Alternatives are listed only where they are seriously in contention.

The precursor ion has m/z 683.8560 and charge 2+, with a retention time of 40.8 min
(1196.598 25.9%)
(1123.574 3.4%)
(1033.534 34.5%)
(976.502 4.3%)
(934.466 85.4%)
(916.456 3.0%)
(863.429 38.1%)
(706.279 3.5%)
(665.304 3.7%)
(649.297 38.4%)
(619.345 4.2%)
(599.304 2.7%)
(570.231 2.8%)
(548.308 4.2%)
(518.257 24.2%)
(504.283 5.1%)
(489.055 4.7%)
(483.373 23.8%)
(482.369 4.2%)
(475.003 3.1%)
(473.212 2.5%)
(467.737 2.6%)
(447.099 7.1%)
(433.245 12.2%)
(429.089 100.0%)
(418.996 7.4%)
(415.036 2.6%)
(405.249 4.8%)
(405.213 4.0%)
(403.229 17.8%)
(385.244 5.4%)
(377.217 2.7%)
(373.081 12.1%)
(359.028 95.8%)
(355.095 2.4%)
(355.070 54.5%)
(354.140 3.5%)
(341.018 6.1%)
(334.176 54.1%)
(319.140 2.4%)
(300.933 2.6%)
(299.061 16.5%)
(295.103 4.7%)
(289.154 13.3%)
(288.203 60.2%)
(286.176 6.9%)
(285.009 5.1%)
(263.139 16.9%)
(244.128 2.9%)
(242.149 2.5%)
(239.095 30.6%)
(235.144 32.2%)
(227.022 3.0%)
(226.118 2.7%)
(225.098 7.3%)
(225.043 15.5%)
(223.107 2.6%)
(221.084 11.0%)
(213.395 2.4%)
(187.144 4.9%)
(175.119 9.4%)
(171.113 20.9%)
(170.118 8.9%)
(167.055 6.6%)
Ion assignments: y1 = 175.119 | y2 = 288.203 | y3 = 403.229 | y4 = 518.257 | y5 = 649.297 | y6 = 863.429 | y7 = 934.466 | y7²⁺ = 467.737 | y8 = 1033.534 | y9 = 1196.598 | b2 = 171.113 | b3 = 334.176 | b4 = 433.245 | b5 = 504.283 | y7-H2O = 916.456 | a4 = 405.249 | int. VY-CO = 235.144 | int. VY = 263.139 | int. AK[hydroxyisobutyryl] = 286.176 | int. VAK[hydroxyisobutyryl] = 385.244 | int. YVAK[hydroxyisobutyryl] = 548.308
Interpretation: AVYVAK[hydroxyisobutyryl]MDDIR
Estimated confidence: probable
Modifications: hydroxyisobutyrylation on K6
Chemical formula: C60H99N15O19S
Theoretical neutral mass: 1365.6962 Da
Precursor mass error: +0.9 ppm
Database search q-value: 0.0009

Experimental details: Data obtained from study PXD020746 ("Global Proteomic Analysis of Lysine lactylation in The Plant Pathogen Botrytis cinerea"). Conditions of this sample: organism: Botrytis cinerea; strain: B05.10; material: mycelium; genotype: wild type; medium: YEPD; extract: anti-lactyllysine enriched tryptic peptides. Digestion: trypsin. Recorded with HCD fragmentation (instrument: Q Exactive HF).